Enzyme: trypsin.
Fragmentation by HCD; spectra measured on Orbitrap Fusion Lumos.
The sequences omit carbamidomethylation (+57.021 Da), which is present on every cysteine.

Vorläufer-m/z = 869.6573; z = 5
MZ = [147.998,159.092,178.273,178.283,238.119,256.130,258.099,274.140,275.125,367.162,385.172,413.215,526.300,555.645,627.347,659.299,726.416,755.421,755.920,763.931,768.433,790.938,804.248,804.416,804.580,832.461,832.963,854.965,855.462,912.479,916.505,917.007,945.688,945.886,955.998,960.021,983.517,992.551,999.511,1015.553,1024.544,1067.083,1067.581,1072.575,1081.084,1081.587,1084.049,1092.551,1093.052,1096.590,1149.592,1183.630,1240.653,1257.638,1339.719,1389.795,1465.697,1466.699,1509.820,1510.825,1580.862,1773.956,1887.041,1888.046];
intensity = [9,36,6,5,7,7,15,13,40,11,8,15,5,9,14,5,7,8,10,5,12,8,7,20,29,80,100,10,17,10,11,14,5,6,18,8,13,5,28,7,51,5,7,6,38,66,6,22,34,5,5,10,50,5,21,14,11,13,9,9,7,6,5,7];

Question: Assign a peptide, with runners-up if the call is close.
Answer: HHPNALNLQLRQLQPASELWSSDGAAGLVGSLQEVTIHEK
Certainty: confident, 99%

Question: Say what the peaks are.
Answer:
- immonium W, 159.092
- int PAS-H2O, 238.119
- int PAS, 256.130
- b2, 275.125
- int PASE, 385.172
- y3, 413.215
- y4, 526.300
- y5, 627.347
- y6, 726.416
- y14²⁺, 755.421
- y14²⁺ 13C, 755.920
- b13²⁺, 768.433
- y15²⁺, 790.938
- b14²⁺, 832.461
- b14²⁺ 13C, 832.963
- y17²⁺, 854.965
- y7, 855.462
- y18²⁺, 912.479
- b16²⁺, 916.505
- b16²⁺ 13C, 917.007
- y19²⁺, 955.998
- b17²⁺, 960.021
- y8, 983.517
- y20²⁺, 999.511
- b18²⁺, 1024.544
- b19-NH3²⁺, 1072.575
- b19²⁺, 1081.084
- b19²⁺ 13C, 1081.587
- y21²⁺, 1092.551
- y21²⁺ 13C, 1093.052
- y9, 1096.590
- y10, 1183.630
- y11, 1240.653
- y12, 1339.719
- y14, 1509.820
- y14 13C, 1510.825
- y15, 1580.862

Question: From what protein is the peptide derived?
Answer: Anaphase-promoting complex subunit 1 (ANAPC1, Q9H1A4, Homo sapiens), residues 30 to 69 (not unique: other genes encoding it, 1).

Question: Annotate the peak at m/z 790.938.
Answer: That peak, m/z 790.938, is y15²⁺: the last 15 residues (AGLVGSLQEVTIHEK), charge 2+.